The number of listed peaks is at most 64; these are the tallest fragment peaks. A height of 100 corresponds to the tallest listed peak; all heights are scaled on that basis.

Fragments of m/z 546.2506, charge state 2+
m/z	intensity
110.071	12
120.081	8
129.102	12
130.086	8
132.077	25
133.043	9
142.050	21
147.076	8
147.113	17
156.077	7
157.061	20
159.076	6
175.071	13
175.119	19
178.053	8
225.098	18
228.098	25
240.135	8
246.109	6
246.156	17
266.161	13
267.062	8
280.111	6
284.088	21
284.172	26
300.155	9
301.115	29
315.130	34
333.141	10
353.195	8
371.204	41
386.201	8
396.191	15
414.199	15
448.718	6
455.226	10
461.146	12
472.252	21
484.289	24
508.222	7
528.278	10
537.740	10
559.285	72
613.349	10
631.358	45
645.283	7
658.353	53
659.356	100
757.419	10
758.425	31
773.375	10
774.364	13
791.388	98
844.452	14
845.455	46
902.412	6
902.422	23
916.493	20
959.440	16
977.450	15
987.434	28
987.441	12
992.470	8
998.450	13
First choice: [Carbamidomethyl]-NEC[Carbamidomethyl]FLSHK - 65%; else NE[Carbamidomethyl]C[Carbamidomethyl]FLSHK - 25%
The peaks do not settle the modification site.
Protein: Albumin (ALB, P02769)
Taxon: Bos taurus
Precursor neutral mass: 1090.487 Da
Marked peaks, assuming the first: {"147.11": "y1", "284.17": "y2", "371.20": "y3", "484.29": "y4", "631.36": "y5", "791.39": "y6", "301.12": "b2", "461.15": "b3", "129.10": "y1-18", "130.09": "y1-17", "266.16": "y2-18", "353.20": "y3-18", "613.35": "y5-18", "773.38": "y6-18", "774.36": "y6-17", "902.42": "y7-18", "284.09": "b2-17", "537.74": "prec-17^2", "508.22": "C[Carbamidomethyl]FLS internal", "110.07": "immonium H", "120.08": "immonium F", "133.04": "immonium C(cam)"}

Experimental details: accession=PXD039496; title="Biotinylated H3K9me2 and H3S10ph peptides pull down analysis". The analysed material came from Mus musculus. Conditions of this sample: strain: EGFP-SSC cell line; material: spermatogonial stem cell lysate; treatment: H3S10ph peptide bait; time: 48 h differentiation co-culture; extract: biotin-streptavidin peptide pull-down, on-bead digest. Peptides were generated by digestion with trypsin. The instrument in this experiment was Orbitrap Fusion Lumos. Fragments with a clear isotope pattern were recalculated as singly charged ions.